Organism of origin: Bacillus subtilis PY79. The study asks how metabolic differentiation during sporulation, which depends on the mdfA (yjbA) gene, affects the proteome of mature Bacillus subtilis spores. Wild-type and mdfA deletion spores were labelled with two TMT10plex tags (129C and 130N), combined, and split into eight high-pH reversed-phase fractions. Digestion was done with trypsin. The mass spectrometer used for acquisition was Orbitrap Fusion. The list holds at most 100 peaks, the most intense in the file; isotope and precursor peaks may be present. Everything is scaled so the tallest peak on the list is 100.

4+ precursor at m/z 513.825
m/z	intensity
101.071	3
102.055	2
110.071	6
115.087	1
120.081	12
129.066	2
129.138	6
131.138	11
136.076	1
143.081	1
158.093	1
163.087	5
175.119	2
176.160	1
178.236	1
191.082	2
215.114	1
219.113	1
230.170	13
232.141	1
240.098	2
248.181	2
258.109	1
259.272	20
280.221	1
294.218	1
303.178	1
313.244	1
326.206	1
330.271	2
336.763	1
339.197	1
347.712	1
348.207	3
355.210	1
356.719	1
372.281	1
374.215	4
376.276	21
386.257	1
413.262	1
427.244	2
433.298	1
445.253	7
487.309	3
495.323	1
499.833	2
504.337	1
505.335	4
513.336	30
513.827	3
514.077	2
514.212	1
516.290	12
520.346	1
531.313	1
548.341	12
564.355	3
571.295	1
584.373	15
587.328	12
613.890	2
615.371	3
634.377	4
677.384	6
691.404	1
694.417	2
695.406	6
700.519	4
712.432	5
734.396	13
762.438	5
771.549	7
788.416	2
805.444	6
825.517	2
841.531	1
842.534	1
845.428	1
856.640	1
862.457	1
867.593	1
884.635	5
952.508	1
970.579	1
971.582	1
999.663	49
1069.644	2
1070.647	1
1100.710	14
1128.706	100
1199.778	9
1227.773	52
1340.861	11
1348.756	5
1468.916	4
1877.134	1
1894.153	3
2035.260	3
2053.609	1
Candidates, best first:
1. (tmt)-K(tmt)IAIDEVIQAHK(tmt) (99%)
PTMs: a TMT 6/10/11-plex tag on the N-terminus, a TMT 6/10/11-plex tag on K1 and a TMT 6/10/11-plex tag on K12
Molecular formula: C85[13C]12H165N20[15N]3O24
Explained intensity: 61%
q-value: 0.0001
Organism: Bacillus subtilis
Measured neutral mass: 2051.271 Da
Peaks accounted for: 101.071 [imm(Q)], 102.055 [imm(E)], 110.071 [imm(H)], 129.138 [reporter], 131.138 [reporter], 230.170 [intact tag], 294.218 [b1++], 348.207 [y4-NH3++], 356.719 [y4++], 376.276 [y1+], 413.262 [y5++], 495.323 [y2-H2O+], 513.827 [parent++++], 514.077 [parent++++ 13C], 584.373 [y3+], 694.417 [y4-H2O+], 695.406 [y4-NH3+], 700.519 [b2+], 712.432 [y4+], 771.549 [b3+], 825.517 [y5+], 856.640 [a4+], 884.635 [b4+], 999.663 [b5+], 1100.710 [a6+], 1128.706 [b6+], 1199.778 [a7+], 1227.773 [b7+], 1340.861 [b8+], 1468.916 [b9+]